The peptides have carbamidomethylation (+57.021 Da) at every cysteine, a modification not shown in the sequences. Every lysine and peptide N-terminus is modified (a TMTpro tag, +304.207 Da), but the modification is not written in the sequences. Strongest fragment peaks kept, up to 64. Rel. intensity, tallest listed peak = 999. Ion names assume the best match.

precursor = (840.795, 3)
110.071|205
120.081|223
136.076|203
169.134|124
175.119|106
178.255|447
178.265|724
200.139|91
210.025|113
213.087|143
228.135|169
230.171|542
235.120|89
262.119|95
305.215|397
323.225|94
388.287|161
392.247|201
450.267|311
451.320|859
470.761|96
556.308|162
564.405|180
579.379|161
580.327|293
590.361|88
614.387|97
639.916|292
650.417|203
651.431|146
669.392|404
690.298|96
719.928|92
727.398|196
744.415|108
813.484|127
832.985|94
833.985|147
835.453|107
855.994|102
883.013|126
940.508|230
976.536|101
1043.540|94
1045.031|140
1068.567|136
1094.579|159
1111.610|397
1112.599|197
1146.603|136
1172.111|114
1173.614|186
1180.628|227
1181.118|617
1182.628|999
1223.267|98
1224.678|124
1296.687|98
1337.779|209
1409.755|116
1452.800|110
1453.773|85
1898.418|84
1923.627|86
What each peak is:
  120.081 immonium F
  136.076 immonium Y
  305.215 intact tag
  392.247 b1
  450.267 y4++
  451.320 y1
  556.308 y6++
  580.327 b3
  614.387 y2
  669.392 y8++
  727.398 b4
  940.508 b6
  1068.567 b7
  1094.579 y6-NH3
  1111.610 y6
  1296.687 b9
  1337.779 y8
  1409.755 b10
  1452.800 y9
Proposed peptides:
1) STSFNVQDLLPDREYK - 99%
Chemical formula: C100[13C]14H180N24[15N]4O35; Theoretical neutral mass: 2519.3517 Da; Share of listed intensity explained: 36%; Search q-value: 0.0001; Precursor neutral mass: 2519.363 Da; Order not shown by the fragments: T2-S3, N5-V6, P11-D12, R13-E14

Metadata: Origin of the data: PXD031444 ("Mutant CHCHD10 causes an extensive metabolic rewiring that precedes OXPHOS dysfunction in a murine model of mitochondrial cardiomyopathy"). Taxon: Mus musculus. Proteins were digested with trypsin. MS/MS on Orbitrap Fusion Lumos, fragmentation by HCD.